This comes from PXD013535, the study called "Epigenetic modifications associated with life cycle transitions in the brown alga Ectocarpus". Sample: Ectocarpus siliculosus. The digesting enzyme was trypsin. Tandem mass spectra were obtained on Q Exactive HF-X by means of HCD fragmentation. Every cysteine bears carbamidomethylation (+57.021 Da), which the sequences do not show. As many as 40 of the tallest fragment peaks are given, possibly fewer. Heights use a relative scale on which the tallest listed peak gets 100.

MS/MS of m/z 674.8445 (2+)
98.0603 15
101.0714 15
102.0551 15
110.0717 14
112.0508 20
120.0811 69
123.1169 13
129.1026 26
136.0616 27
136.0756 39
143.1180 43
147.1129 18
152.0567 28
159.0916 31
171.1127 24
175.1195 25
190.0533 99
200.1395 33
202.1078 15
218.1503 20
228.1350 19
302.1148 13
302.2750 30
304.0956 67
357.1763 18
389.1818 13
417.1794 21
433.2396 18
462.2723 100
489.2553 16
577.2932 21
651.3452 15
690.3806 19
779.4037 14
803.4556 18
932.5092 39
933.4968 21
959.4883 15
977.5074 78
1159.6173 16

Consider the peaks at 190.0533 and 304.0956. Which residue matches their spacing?
With a residue mass of 114.0429, asparagine (N) matches the gap of 114.0423.

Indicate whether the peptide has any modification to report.
Yes, namely acetylation on the N-terminus and oxidation on M1.

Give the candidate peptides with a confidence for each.
(+42.01)-M(+15.99)NLELLDPFAK 99%

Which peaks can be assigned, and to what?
{"imm E": 102.0551, "imm F": 120.0811, "y1-H2O": 129.1026, "y1": 147.1129, "b1": 190.0533, "y2-H2O": 200.1395, "y2": 218.1503, "internal NL": 228.1350, "b2": 304.0956, "internal NLE": 357.1763, "a3": 389.1818, "b3": 417.1794, "y4": 462.2723, "y5": 577.2932, "y6": 690.3806, "y7": 803.4556, "y8": 932.5092, "y10": 1159.6173}

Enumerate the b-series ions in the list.
b1, b2 and b3.